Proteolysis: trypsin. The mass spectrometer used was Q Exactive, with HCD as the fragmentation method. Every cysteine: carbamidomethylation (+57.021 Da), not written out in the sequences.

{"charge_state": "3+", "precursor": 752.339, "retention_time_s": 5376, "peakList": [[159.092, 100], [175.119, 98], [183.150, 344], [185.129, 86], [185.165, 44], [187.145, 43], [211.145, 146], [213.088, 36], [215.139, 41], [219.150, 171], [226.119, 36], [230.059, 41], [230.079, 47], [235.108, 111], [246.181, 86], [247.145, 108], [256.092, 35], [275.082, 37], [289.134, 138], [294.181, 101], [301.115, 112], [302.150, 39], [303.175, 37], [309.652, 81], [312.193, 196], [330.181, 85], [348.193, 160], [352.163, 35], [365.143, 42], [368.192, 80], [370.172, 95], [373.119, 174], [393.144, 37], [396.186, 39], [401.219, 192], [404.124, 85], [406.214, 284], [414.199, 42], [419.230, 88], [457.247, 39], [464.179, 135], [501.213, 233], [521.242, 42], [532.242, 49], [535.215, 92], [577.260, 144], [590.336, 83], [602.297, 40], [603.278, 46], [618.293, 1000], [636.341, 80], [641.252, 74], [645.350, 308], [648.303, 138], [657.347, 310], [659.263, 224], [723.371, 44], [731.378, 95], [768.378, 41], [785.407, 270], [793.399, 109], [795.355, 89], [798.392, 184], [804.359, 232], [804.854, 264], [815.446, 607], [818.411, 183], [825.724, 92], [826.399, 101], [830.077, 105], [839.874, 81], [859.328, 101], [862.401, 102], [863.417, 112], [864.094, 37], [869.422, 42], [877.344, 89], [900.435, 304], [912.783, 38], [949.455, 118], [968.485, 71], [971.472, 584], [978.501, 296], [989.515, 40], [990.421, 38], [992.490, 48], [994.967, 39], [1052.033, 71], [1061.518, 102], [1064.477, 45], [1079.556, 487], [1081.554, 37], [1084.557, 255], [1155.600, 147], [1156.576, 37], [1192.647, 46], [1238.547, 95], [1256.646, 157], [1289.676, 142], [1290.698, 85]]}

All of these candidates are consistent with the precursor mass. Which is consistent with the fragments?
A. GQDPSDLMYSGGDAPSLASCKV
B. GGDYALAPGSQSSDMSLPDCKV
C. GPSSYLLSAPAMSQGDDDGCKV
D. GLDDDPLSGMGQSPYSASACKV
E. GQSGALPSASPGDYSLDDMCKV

Answer B: GGDYALAPGSQSSDMSLPDCKV. Matches (b and y ions) = 3 for A, 17 for B, 2 for C, 2 for D and 2 for E.

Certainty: confident, 99%
Matched peaks:
y2	246.181
y3	406.214
y4	521.242
y5	618.293
y5++	309.652
y6	731.378
y7	818.411
y8	949.455
y9	1064.477
y11	1238.547
y15++	804.359
y16++	839.874
b3	230.079
b4	393.144
b5	464.179
b6	577.260
b7	648.303
y15-H2O++	795.355
internal APG	226.119
internal YAL	348.193
internal PGSQ	370.172
internal PDC	373.119
internal YALA	419.230
internal PDCK	501.213
y15++ 13C	804.854